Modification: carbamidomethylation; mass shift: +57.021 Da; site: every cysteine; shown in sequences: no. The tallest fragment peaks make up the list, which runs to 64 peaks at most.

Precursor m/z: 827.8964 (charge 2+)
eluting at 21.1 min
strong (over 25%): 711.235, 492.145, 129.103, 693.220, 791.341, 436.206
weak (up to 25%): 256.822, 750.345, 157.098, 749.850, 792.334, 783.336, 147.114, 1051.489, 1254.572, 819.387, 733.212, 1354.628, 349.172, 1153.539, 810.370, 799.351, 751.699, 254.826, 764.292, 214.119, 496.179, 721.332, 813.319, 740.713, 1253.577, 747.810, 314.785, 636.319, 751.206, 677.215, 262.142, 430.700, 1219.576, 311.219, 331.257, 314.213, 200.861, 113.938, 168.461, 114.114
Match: GVGSTTTGDKDTVSSDK - 99%
PTMs: none | Share of listed intensity explained: 35% | Backbone bonds with an ion: 10 of 16 | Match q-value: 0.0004 | Protein: Uncharacterized protein (Q9P821) | Location: 33-49 | Protein's organism: Candida albicans | Precursor neutral mass: 1653.778 Da | Order taken from the database: G1-V2, G8-D11, T12-V13
Matched peaks: 129.103 a2; 147.114 y1; 157.098 b2; 214.119 b3; 262.142 y2; 349.172 y3; 436.206 y4; 636.319 y6; 721.332 y14^2+; 749.850 y15^2+; 750.345 y15^2+ M+1; 819.387 p-NH3^2+; 1051.489 y10; 1219.576 b13; 1253.577 y12; 1254.572 y12 M+1; 1354.628 y13

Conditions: Species of origin: Candida albicans. Experimental condition: material: isolated mitochondria; extract: FASP trypsin digest. Proteins were proteolysed with trypsin. Spectra from LTQ Orbitrap Elite, fragmentation method HCD.